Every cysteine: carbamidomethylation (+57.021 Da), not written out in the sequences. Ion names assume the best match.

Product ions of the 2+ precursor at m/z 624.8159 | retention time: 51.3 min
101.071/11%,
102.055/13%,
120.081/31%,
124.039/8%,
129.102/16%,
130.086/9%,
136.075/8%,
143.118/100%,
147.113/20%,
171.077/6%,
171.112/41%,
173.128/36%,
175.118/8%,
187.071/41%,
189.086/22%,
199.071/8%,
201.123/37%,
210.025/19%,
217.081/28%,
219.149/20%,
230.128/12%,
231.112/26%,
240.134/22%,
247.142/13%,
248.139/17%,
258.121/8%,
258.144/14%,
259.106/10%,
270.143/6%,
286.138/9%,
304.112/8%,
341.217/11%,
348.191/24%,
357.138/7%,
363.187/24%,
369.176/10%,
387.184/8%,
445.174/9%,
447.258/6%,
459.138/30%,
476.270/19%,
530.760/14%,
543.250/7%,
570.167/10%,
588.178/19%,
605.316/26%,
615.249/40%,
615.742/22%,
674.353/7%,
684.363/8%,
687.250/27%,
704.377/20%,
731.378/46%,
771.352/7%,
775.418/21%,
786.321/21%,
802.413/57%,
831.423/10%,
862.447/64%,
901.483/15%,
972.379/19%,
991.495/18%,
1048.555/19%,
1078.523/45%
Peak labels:
ion	m/z
imm. E	102.055
y1-H2O	129.102
y1-NH3	130.086
a2	143.118
y1	147.113
b2	171.112
b3-H2O	240.134
b3	258.144
internal SES	304.112
y3	363.187
b4-H2O	369.176
b4	387.184
y4	476.270
y10-H2O^2	530.760
y5	605.316
y6	704.377
y7	775.418
y8	862.447
y9	991.495
y10	1078.523
Putative peptide: GLSESAVEISEK
Confidence: 90%
Molecular formula: C52H89N13O22
Theoretical neutral mass: 1247.6245 Da
Mass error: -5.8 ppm
Backbone bonds with an ion: 9 of 11
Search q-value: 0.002
Protein: glycine--tRNA ligase (AXG93_4804s1110, A0A176VQ75)
Position in protein: 23-34
Observed mass: 1247.617 Da
Order not shown by the fragments: G1-L2, S10-E11

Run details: The sample derives from Marchantia polymorpha. Conditions of this sample: run type: fraction series; material: thallus with rhizoids; pooled conditions: Tak-1, Tak-2, Mpfer-1, Mpmri-1; extract: strong cation exchange fractionation; fraction: SCX fraction 5. Digest: trypsin. Fragmentation was carried out by HCD, with Q Exactive Plus as the instrument.